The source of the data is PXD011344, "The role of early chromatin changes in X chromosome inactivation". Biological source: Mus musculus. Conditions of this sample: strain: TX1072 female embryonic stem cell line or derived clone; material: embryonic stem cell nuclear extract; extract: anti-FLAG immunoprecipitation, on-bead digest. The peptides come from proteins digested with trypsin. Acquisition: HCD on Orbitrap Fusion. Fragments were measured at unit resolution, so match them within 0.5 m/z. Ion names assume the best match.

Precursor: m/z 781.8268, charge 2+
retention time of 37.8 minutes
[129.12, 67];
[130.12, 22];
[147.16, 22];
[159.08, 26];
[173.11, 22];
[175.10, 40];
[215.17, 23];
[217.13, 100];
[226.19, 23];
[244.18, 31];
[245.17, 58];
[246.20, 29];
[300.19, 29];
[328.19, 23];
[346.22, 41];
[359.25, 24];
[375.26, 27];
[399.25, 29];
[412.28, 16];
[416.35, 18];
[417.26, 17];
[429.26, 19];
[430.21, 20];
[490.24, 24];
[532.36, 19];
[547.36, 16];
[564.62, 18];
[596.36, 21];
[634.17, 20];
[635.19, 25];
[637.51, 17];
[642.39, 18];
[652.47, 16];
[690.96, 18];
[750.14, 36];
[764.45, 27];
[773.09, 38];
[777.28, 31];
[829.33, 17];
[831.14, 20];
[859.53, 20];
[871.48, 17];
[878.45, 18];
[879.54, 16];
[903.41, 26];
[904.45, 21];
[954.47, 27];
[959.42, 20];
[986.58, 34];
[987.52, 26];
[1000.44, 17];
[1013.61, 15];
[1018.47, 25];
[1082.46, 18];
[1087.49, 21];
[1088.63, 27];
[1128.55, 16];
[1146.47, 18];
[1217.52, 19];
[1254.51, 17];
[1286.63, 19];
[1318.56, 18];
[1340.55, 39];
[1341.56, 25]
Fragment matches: y1+ at 175.10; y2+ at 246.20; y3+ at 375.26; y4+ at 490.24; y7+ at 903.41; y8+ at 1018.47; y9+ at 1146.47; y10+ at 1217.52; y11+ at 1318.56; b2+ at 245.17; b3+ at 346.22; b4+ at 417.26; y8-H2O+ at 1000.44; b3-H2O+ at 328.19; b4-H2O+ at 399.25; b6-H2O+ at 642.39; a2+ at 217.13; prec-H2O++ at 773.09
Proposed peptides:
- MLTAQDM(+31.99)SYDEAR (0.85)
PTMs: dioxidation on M7; Chemical formula: C62H99N17O26S2; Cleavages seen: 9 of 12; From protein: Spectrin beta chain, non-erythrocytic 1 (Sptbn1, Q62261); Position in protein: 1295-1307; Species: Mus musculus; Observed mass: 1561.639 Da